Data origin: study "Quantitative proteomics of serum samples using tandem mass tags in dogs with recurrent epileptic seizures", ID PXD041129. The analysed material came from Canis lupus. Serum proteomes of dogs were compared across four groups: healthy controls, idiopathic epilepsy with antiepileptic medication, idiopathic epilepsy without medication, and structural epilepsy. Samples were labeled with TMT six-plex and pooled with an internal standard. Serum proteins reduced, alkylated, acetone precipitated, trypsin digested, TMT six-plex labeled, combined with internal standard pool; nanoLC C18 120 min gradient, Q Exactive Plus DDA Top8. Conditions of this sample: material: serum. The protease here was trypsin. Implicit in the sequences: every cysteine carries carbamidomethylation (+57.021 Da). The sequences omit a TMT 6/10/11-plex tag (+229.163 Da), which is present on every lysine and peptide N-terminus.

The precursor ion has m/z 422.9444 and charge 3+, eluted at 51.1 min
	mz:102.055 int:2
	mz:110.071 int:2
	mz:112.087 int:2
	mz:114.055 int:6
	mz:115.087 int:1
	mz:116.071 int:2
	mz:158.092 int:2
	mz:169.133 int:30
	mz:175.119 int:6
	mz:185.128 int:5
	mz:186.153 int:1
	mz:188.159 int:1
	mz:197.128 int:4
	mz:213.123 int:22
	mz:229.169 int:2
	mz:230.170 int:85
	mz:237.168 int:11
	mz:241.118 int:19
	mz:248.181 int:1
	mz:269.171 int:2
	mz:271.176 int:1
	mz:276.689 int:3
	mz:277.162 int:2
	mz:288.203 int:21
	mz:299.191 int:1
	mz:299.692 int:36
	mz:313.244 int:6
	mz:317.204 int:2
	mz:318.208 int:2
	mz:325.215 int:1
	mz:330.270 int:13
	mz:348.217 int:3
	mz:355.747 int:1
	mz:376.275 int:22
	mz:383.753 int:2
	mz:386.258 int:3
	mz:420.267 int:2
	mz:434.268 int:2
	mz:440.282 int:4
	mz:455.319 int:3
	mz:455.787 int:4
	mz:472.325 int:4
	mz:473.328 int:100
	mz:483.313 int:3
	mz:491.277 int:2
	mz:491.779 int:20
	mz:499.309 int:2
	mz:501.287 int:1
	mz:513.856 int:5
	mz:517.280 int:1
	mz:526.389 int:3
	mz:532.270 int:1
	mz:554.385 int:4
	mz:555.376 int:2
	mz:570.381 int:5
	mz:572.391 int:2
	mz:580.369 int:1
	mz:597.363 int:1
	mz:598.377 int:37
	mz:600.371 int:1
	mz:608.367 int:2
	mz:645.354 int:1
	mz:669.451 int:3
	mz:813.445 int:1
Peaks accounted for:
m/z 376.275: y1+ +K
m/z 473.328: y2+ +P
m/z 237.168: y2++
m/z 570.381: y3+ +P
m/z 669.451: y4+ +V
m/z 499.309: b3+ +TPA
m/z 598.377: b4+ +V
m/z 455.319: y2-H2O+
m/z 580.369: b4-H2O+
m/z 230.170: whole tag
Sequence: TPAVVPPK
Match probability: 0.98
Elemental formula: C54[13C]8H105N11[15N]2O14; Precursor mass error: +0.1 ppm; Bonds covered: 5 of 7; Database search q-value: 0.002; Precursor neutral mass: 1265.811 Da; Peptide ends: one end was not made by the enzyme